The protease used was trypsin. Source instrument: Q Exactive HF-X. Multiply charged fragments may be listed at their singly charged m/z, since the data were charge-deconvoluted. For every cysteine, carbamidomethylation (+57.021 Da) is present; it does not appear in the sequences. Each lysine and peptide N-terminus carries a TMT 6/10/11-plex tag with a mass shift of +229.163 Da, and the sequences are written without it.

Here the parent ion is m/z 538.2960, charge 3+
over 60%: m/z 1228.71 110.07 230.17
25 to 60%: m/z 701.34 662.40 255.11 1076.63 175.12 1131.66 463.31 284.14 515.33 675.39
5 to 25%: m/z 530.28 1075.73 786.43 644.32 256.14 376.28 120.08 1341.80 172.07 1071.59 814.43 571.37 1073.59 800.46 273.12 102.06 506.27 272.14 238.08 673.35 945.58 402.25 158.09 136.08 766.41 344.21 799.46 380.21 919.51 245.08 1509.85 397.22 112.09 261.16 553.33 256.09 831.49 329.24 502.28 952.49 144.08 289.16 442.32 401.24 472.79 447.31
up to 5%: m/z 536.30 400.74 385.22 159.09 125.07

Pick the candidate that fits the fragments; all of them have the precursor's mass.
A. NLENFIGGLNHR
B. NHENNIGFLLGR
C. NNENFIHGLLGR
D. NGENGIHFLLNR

D
Matched b and y ions: 2 for A, 4 for B, 4 for C and 12 for D.

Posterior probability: 99%
Fragment matches: 102.06 (imm(E)), 110.07 (imm(H)), 112.09 (imm(R-NH3)), 120.08 (imm(F)), 158.09 (y1-NH3), 175.12 (y1), 230.17 (whole tag), 272.14 (y2-NH3), 289.16 (y2), 344.21 (b1), 385.22 (y3-NH3), 401.24 (b2), 402.25 (y3), 502.28 (a3), 515.33 (y4), 530.28 (b3), 644.32 (b4), 662.40 (y5), 673.35 (a5), 701.34 (b5), 786.43 (a6), 799.46 (y6), 814.43 (b6)